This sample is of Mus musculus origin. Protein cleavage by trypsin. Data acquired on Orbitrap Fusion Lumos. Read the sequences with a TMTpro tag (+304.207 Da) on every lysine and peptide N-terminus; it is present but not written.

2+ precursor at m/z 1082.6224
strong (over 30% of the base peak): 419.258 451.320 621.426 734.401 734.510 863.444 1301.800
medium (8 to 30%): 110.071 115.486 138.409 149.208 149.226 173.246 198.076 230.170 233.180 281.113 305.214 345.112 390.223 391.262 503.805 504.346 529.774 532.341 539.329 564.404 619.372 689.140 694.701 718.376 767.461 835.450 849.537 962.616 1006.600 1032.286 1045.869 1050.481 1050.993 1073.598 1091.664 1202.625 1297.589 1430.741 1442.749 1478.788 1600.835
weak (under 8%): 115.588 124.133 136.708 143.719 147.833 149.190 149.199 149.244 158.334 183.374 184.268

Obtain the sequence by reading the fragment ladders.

Precursor record: m/z 1082.6224 | charge 2+ | neutral mass 2163.230 Da.

y ladder, starting at 19.018 for water plus a proton, read from the C-terminus:
y1 451.320: +432.302 = K(+304.21)
y2 564.404: +113.084 = L/I
y3 621.426: +57.022 = G
y4 734.510: +113.084 = L/I
y5 849.537: +115.027 = D
y6 962.616: +113.079 = L/I
y7 1091.664: +129.048 = E
y9 1301.800: +210.136 = maybe L/I + P; order not shown
Beyond the last y ion, up to the whole peptide (MH+): 862.44 = an open gap

b fragments, read from the N-terminus, starting with one proton (1.007):
b1 419.258: +418.251 = N with the terminal +304.21
b2 532.341: +113.083 = L/I
b3 619.372: +87.031 = S
b4 734.401: +115.029 = D
b5 863.444: +129.043 = E
b? 1202.625: +339.181 = an open gap
b? 1430.741: +228.116 = maybe D + L/I, or E + V; order not shown
b? 1600.835: +170.094 = maybe A + V, or G + L/I; order not shown
What is left from the last b ion to MH+ less water: 545.39 = maybe K(+304.21) + L/I; order not shown

Together the steps give NLSDE[gap 210.136]ELDLGLK, with each open stretch written as its mass. L = Leu or Ile.

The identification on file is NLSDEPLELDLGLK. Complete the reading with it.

Gap 210.136 -> PL (210.137)
Whole peptide: calculated 2163.228 Da, measured 2163.230.

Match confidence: high
Peaks accounted for: 451.320 is y1 +K, 564.404 is y2 +L, 621.426 is y3 +G, 734.510 is y4 +L, 849.537 is y5 +D, 962.616 is y6 +L, 1091.664 is y7 +E, 1301.800 is y9 +PL, 419.258 is b1 +N, 532.341 is b2 +L, 619.372 is b3 +S, 734.401 is b4 +D, 863.444 is b5 +E, 1202.625 is b8 +PLE, 1430.741 is b10 +LD, 1600.835 is b12 +LG, 391.262 is a1, 504.346 is a2, 835.450 is a5, 305.214 is whole tag